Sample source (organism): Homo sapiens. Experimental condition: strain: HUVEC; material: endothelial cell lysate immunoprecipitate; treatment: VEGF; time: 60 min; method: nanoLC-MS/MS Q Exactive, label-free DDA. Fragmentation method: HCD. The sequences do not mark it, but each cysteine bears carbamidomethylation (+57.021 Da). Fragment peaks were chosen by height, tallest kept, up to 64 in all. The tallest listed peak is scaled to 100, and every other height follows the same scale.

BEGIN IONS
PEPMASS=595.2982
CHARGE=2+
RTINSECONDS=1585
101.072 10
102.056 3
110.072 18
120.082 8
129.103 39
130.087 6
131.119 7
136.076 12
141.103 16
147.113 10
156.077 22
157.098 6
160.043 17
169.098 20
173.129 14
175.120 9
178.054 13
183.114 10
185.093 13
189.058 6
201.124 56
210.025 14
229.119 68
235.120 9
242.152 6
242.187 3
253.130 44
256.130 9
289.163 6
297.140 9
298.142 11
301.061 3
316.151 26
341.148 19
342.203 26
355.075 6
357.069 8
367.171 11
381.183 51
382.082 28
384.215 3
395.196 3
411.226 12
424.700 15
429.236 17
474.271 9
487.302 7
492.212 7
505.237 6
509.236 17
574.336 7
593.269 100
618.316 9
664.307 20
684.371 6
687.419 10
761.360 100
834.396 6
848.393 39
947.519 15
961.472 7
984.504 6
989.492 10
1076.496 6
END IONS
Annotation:
y1+ +H 156.08
y2+ +P 253.13
y3+ +N 367.17
y5+ +PE 593.27
y5++ 297.14
y6+ +A 664.31
y7+ +P 761.36
y7++ 381.18
y8+ +S 848.39
y8++ 424.70
y9+ +I 961.47
y10+ +D 1076.50
b2+ +ID 229.12
b3+ +I 342.20
b4+ +S 429.24
y2-H2O+ 235.12
b4-H2O+ 411.23
a2+ 201.12
internal PA-CO 141.10
internal SP-CO 157.10
internal PA 169.10
internal SP 185.09
internal SPA 256.13
internal APE 298.14
internal DIS 316.15
internal PEN 341.15
internal PAPE 395.20
internal PAPEN 509.24
E immonium 102.06
H immonium 110.07
Call: IDISPAPENPH (prob. 0.99)
PTMs: none
Elemental formula: C52H80N14O18
Calculated mass: 1188.5775 Da
Backbone bonds with an ion: 9 of 10
Neutral mass: 1188.582 Da